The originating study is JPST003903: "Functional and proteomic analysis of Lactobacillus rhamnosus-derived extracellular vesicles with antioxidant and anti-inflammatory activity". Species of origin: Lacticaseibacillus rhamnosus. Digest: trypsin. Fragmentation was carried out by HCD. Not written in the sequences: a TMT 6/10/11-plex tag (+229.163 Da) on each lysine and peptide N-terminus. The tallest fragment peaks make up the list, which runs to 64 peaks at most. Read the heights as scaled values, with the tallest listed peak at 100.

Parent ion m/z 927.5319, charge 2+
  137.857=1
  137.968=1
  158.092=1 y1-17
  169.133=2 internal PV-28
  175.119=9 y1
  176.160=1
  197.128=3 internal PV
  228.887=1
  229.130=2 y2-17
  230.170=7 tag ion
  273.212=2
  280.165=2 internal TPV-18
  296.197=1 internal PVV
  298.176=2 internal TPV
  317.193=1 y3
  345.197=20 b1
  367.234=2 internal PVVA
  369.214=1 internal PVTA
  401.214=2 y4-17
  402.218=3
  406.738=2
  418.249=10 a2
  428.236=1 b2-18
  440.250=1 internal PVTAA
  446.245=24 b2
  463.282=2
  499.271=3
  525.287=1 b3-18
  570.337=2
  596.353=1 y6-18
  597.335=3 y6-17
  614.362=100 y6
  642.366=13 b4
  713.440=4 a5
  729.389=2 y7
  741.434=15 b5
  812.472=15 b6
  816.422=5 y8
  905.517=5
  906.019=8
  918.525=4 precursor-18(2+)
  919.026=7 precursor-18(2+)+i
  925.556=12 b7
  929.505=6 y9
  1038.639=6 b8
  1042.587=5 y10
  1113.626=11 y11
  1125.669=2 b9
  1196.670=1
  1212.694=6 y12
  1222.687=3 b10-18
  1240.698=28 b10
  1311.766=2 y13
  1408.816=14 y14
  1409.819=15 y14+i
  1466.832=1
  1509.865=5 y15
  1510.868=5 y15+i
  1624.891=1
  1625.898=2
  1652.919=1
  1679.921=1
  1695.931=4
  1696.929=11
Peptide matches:
1. DTPVVAIISDPVTAAR | 99%
Modifications: only the fixed ones | Molecular formula: C79[13C]4H141N20[15N]O26 | Calculated mass: 1853.0461 Da | Precursor mass error: +1.7 ppm | Intensity explained: 88% | Cleavages seen: 12 of 15 | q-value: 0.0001 | Species: Lacticaseibacillus rhamnosus | Precursor neutral mass: 1853.049 Da